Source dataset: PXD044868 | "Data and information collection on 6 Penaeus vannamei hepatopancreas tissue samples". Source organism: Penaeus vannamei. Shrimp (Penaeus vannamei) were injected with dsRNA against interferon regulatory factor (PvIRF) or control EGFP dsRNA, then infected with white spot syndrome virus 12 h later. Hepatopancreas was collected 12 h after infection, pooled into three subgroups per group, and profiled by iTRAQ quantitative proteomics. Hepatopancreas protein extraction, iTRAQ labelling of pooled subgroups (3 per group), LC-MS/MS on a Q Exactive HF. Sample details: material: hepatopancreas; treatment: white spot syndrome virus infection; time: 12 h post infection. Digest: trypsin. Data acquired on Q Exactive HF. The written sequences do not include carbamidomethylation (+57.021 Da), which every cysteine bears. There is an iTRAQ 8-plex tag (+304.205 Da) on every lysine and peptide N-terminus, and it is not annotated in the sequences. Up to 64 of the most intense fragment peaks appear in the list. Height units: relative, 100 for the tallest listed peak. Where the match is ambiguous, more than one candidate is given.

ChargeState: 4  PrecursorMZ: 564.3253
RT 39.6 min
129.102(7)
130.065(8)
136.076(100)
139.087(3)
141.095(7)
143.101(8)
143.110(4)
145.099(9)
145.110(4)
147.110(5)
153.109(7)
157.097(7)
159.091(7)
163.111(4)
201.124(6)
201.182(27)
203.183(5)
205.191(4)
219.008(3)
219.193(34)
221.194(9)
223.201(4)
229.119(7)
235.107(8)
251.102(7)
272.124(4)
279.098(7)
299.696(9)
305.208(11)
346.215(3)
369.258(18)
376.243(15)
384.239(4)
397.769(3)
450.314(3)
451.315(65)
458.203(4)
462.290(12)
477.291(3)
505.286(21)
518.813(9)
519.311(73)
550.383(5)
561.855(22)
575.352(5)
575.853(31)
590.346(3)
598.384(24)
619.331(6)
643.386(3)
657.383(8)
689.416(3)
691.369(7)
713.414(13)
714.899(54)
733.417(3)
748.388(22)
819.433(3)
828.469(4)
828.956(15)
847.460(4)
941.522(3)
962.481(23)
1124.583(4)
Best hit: KGENIYDLDFK
Certainty: 99%
Mods: only the fixed ones
Formula: C82[13C]21H164N23[15N]3O29
Calculated monoisotopic mass: 2253.2773 Da
Precursor mass error: -2.3 ppm
Cleavages seen: 10 of 10
Protein match: phosphopyruvate hydratase (eno, G3GDU2)
Residues: 76-86
Observed mass: 2253.272 Da
Order taken from the database: none
Ion assignments: imm(Y) at 136.076, internal-DL-CO at 201.124, internal-DL at 229.119, internal-YD-CO at 251.102, internal-YD at 279.098, y2²⁺ at 299.696, b1²⁺ at 369.258, b2²⁺ at 397.769, y1 at 451.315, b3²⁺ at 462.290, b4²⁺ at 519.311, b5²⁺ at 575.853, y2 at 598.384, b6²⁺ at 657.383, y3 at 713.414, b7²⁺ at 714.899, b9²⁺ at 828.956, y5 at 941.522